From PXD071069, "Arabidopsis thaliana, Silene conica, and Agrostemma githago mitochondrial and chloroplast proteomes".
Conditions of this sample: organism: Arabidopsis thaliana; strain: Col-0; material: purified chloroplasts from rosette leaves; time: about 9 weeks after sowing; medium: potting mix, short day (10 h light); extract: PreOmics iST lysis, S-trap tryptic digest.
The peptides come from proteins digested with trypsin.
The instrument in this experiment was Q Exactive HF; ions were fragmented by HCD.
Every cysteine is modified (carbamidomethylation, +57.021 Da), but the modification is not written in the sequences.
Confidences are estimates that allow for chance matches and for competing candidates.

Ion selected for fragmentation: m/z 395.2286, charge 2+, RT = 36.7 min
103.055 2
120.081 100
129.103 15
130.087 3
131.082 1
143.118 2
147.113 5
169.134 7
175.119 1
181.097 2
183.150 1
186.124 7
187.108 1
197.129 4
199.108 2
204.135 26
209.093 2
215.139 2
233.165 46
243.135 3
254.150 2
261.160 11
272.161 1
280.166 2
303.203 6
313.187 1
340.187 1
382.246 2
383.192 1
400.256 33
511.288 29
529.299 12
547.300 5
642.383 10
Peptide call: FLEPVGK, 0.99
PTMs: none
Elemental formula: C38H60N8O10
Precursor mass error: -0.8 ppm
Share of listed intensity explained: 93%
Bonds covered: 6 of 6
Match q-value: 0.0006
Source protein: (thale cress) hypothetical protein (At2g36835, A0A178VTC0)
Protein positions: 95-101
Neutral mass: 788.443 Da
Order taken from the database: none
Matched peaks:
immonium F: 120.08
a2: 233.17
y4: 400.26
y5-H2O: 511.29
y2: 204.14
y1-H2O: 129.10
y5: 529.30
b2: 261.16
y6: 642.38
y2-H2O: 186.12
internal PV-CO: 169.13
y3: 303.20
y1: 147.11
internal PV: 197.13
y1-NH3: 130.09
internal LE: 243.14
internal PVG: 254.15
y4-H2O: 382.25
internal LE-CO: 215.14
internal LEP: 340.19
internal EPVG: 383.19
y2-NH3: 187.11